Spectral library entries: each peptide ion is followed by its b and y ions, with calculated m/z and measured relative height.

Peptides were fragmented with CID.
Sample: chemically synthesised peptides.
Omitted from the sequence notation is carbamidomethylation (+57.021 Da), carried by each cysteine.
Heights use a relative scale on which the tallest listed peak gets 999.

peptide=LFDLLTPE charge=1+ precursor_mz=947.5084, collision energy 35
346.161 20 y3
376.187 30 b3
459.245 30 y4
489.271 40 b4
572.329 200 y5
602.355 100 b5
687.356 50 y6
703.403 999 b6
800.455 250 b7
834.424 150 y7

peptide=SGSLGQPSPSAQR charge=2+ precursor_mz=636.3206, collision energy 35
232.093 10 b3
303.178 10 y2
345.177 20 b4
374.215 10 y3
402.198 20 b5
520.778 40 y10(2+)
530.257 230 b6
558.299 100 y5
564.294 30 y11(2+)
627.310 90 b7
645.331 30 y6
714.342 50 b8
742.384 999 y7
870.443 50 y8
927.464 100 y9
969.464 10 b11
1097.522 10 b12

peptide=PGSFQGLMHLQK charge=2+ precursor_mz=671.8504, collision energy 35
242.114 140 b3
275.171 130 y2
385.223 50 y6(2+)
388.255 280 y3
389.182 110 b4
413.734 40 y7(2+)
478.226 270 b9(2+)
517.241 270 b5
525.314 559 y4
534.768 230 b10(2+)
551.297 90 y9(2+)
574.262 60 b6
594.813 460 y10(2+)
598.798 999 b11(2+)
623.324 330 y11(2+)
656.355 659 y5
687.346 150 b7
769.439 150 y6
818.387 260 b8
826.460 959 y7
954.519 260 y8
955.445 519 b9
1068.530 579 b10
1101.587 190 y9
1188.619 80 y10
1196.588 320 b11
1245.641 50 y11